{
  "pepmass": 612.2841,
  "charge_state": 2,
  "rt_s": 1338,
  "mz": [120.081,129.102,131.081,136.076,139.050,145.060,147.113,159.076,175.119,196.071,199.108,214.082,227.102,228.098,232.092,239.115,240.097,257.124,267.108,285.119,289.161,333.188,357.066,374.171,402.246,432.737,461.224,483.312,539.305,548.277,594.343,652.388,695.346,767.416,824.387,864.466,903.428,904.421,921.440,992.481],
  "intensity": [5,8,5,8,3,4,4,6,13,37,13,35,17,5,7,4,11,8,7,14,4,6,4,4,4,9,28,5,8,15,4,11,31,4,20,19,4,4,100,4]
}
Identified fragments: 120.081 is imm(F), 131.081 is SA-28 internal, 145.060 is b2, 159.076 is SA internal, 175.119 is y1, 199.108 is PE-28 internal, 214.082 is b3-18, 227.102 is PE internal, 232.092 is b3, 285.119 is b4-18, 333.188 is y3, 374.171 is PEF internal, 461.224 is y8^2, 548.277 is y5, 695.346 is y6, 824.387 is y7, 903.428 is y8-18, 904.421 is y8-17, 921.440 is y8, 992.481 is y9
Likeliest peptide: GSSAPEFSQGTR 0.99
PTMs: none
Chemical formula: C50H78N16O20
Mass error: -3.4 ppm
Cleavages seen: 8 of 11
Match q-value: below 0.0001
Protein: EF-hand calcium-binding domain-containing protein 6 (Efcab6, Q6P1E8)
Location: 1282-1293
Neutral mass: 1222.554 Da

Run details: The biological material was derived from Mus musculus. Sample details: material: male germ cells; time: round spermatids; fraction: fraction 1. Enzyme used for proteolysis: trypsin. How were the spectra acquired? On Q Exactive HF, using HCD.